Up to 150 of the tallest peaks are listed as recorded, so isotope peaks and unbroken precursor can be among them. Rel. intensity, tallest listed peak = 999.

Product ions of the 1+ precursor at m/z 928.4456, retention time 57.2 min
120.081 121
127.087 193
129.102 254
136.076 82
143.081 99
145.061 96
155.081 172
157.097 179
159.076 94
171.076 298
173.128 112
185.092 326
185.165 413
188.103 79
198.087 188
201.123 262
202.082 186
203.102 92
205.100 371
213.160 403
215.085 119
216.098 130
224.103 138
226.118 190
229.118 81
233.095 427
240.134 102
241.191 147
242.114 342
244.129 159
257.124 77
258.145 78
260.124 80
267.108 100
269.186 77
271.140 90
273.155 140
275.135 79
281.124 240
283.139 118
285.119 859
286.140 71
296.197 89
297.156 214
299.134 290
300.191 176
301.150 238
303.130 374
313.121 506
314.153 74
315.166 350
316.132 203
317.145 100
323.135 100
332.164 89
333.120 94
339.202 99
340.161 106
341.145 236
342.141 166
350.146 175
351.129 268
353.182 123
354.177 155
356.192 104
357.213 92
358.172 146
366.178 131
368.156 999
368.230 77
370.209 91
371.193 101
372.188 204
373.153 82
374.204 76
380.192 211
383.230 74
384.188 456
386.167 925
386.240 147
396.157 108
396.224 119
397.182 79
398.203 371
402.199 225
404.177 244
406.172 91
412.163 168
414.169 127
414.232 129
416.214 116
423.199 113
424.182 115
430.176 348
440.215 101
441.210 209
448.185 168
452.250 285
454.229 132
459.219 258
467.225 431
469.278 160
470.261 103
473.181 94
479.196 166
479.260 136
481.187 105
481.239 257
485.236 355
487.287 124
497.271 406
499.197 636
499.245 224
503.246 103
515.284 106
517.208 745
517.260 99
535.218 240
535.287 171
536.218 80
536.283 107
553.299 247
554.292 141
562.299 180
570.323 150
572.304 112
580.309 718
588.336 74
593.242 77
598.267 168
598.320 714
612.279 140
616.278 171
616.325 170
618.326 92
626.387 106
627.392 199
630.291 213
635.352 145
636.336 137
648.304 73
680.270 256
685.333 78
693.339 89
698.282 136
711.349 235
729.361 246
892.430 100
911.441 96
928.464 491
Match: VLSGGTTMY
Match confidence: 90%
Runners-up: none close
Modifications: none | Calculated mass: 927.4372 Da | Mass error: +1.2 ppm | Explained intensity: 15% | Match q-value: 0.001 | Residues whose order the peaks leave open: V1-L2, M8-Y9
Interpreted peaks: 136.08 [immonium Y]; 185.17 [a2]; 213.16 [b2]; 300.19 [b3]; 313.12 [y2]; 339.20 [b4-H2O]; 357.21 [b4]; 386.24 [a5]; 396.16 [y3-H2O]; 396.22 [b5-H2O]; 414.17 [y3]; 414.23 [b5]; 487.29 [a6]; 497.27 [b6-H2O]; 515.28 [b6]; 588.34 [a7]; 598.32 [b7-H2O]; 616.33 [b7]; 698.28 [y7-H2O]; 729.36 [b8-H2O]

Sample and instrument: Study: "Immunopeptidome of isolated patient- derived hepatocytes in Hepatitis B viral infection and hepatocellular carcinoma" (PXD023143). Species sampled: Homo sapiens. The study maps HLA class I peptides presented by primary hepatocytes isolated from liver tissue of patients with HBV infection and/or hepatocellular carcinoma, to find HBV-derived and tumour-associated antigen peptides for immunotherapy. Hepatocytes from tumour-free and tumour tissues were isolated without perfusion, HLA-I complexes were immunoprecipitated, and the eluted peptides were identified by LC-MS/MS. Sample conditions: extract: HLA-I bound peptides (immunoprecipitation). Data were acquired on peptides that had not been treated with a protease. Instrument: Orbitrap Fusion Lumos; fragmentation: HCD.